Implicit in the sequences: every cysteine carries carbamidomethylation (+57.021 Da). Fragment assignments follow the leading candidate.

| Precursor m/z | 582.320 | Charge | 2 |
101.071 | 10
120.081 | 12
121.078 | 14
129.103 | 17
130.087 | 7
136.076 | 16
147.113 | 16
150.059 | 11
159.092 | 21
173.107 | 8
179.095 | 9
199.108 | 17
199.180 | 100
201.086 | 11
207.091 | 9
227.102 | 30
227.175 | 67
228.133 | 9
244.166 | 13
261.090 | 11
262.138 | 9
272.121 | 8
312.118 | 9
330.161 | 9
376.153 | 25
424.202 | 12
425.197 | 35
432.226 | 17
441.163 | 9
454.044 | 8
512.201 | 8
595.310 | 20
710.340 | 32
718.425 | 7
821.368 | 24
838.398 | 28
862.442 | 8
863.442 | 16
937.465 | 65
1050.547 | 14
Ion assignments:
| m/z | ion |
|---|---|
| 101.071 | imm Q |
| 129.103 | y1-H2O |
| 130.087 | y1-NH3 |
| 136.076 | imm Y |
| 147.113 | y1 |
| 199.180 | a2 |
| 227.175 | b2 |
| 228.133 | int VQ |
| 262.138 | y2 |
| 595.310 | y5 |
| 710.340 | y6 |
| 821.368 | y7-NH3 |
| 838.398 | y7 |
| 937.465 | y8 |
| 1050.547 | y9 |
Hits: {"ILVQDGIYDK": "confident, 99%"}
Calculated monoisotopic mass: 1162.6234 Da
Protein match: Succinate-semialdehyde dehydrogenase (LOC112283934, A9TPC4)
Position in protein: 304-313
Precursor neutral mass: 1162.625 Da

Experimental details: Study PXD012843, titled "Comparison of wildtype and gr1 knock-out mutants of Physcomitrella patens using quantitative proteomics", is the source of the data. The material is from Physcomitrium patens. Recorded for this sample: material: protonema; treatment: low light; mixed genotypes: wild type background (plastid roGFP2 sensor line) and gr1 knockout. Proteins were proteolysed with trypsin. Instrument and fragmentation method: Q Exactive, HCD.